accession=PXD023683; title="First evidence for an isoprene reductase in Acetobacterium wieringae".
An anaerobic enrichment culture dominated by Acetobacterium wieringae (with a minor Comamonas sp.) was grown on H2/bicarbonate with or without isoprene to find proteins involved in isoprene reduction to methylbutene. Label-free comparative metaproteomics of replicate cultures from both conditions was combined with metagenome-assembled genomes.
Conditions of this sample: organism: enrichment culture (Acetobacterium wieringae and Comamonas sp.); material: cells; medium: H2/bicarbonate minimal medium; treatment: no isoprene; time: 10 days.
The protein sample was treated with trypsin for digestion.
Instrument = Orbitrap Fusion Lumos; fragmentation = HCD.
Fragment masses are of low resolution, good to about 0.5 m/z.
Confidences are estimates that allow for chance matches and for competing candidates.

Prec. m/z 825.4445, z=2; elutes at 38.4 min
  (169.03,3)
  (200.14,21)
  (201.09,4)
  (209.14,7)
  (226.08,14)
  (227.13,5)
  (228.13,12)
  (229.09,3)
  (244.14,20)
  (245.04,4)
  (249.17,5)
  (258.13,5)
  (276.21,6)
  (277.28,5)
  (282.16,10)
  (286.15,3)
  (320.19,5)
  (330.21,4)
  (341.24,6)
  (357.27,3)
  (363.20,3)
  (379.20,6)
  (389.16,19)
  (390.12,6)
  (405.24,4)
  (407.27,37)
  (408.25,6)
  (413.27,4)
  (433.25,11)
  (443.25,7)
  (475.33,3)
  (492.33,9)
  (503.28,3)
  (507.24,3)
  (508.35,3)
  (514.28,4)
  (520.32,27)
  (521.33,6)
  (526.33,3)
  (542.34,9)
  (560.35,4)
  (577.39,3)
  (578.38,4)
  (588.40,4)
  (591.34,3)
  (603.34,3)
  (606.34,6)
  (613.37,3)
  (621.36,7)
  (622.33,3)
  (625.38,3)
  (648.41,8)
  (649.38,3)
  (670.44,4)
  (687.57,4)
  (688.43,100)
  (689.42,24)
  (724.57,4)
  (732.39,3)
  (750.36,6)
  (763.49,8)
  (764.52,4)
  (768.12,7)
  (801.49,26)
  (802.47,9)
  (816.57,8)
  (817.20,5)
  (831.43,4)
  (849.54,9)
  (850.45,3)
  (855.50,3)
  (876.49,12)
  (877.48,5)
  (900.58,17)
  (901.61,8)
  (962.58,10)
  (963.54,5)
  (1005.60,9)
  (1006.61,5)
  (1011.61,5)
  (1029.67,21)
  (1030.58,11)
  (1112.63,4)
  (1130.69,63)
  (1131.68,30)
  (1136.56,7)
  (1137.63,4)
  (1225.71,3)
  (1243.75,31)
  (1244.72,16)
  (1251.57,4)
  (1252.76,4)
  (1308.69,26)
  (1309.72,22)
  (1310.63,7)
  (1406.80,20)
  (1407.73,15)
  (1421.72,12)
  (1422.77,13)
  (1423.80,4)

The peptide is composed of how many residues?
A total of 14 residues.

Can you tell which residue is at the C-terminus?
Lysine [K].

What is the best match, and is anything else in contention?
DKYLTEVIPALMEK
Confidence: confident
Competing matches: none close

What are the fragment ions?
276.21 y2 | 591.34 y5 | 688.43 y6 | 801.49 y7 | 900.58 y8 | 1029.67 y9 | 1130.69 y10 | 1243.75 y11 | 1406.80 y12 | 244.14 b2 | 621.36 b5 | 750.36 b6 | 849.54 b7 | 962.58 b8 | 258.13 y2-H2O | 670.44 y6-H2O | 1011.61 y9-H2O | 226.08 b2-H2O | 603.34 b5-H2O | 732.39 b6-H2O | 831.43 b7-H2O | 379.20 a3 | 492.33 a4 | 389.16 b3-H2O or y3-H2O | 407.27 y3 or b3 | 520.32 y4 or b4 | 622.33 b5+i | 689.42 y6+i | 802.47 y7+i | 850.45 b7+i | 901.61 y8+i | 963.54 b8+i | 1030.58 y9+i | 1131.68 y10+i | 1244.72 y11+i | 1407.73 y12+i

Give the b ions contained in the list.
b2, b5, b6, b7 and b8.

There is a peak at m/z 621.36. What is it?
The signal at m/z 621.36 corresponds to b5, namely the first 5 residues (DKYLT), charge 1+.

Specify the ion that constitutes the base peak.
Ion: y6. m/z: 688.43. Corresponds to the last 6 residues (PALMEK), charge 1+.